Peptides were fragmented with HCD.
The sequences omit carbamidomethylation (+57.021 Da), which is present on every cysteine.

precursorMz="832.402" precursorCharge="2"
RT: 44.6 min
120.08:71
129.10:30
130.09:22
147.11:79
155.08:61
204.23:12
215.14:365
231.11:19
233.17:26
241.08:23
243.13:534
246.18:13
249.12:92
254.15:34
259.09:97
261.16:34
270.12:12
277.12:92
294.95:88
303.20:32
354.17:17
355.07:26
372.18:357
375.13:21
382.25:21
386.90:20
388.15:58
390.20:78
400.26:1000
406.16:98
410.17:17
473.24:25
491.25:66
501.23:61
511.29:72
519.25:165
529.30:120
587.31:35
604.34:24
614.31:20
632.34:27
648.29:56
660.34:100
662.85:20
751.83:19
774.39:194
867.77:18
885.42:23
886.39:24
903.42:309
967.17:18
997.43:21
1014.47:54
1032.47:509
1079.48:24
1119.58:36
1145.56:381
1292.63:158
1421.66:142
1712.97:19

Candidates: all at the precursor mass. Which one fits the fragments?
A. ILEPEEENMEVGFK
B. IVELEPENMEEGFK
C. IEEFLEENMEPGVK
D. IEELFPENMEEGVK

C, IEEFLEENMEPGVK. Matched b and y fragment ions: 1 for A, 1 for B, 16 for C and 9 for D.

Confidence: 99%
Ions assigned: 400.26 -> y4, 243.13 -> b2, 1032.47 -> y9, 1145.56 -> y10, 215.14 -> a2, 372.18 -> b3, 903.42 -> y8, 774.39 -> y7, 519.25 -> b4, 1292.63 -> y11, 1421.66 -> y12, 529.30 -> y5, 660.34 -> y6, 406.16 -> internal EEF, 259.09 -> internal EE, 277.12 -> internal EF, 249.12 -> internal EF-CO, 147.11 -> y1, 390.20 -> internal EFL, 511.29 -> y5-H2O, 120.08 -> F immonium, 491.25 -> a4, 155.08 -> internal PG, 501.23 -> b4-H2O, 388.15 -> internal EEF-H2O, 1014.47 -> y9-H2O, 261.16 -> internal FL, 254.15 -> internal PGV, 303.20 -> y3, 129.10 -> y1-H2O, 632.34 -> b5, 233.17 -> internal FL-CO, 604.34 -> a5, 885.42 -> y8-H2O, 241.08 -> internal EE-H2O, 130.09 -> y1-NH3, 375.13 -> internal ENM, 382.25 -> y4-H2O, 354.17 -> b3-H2O, 246.18 -> y2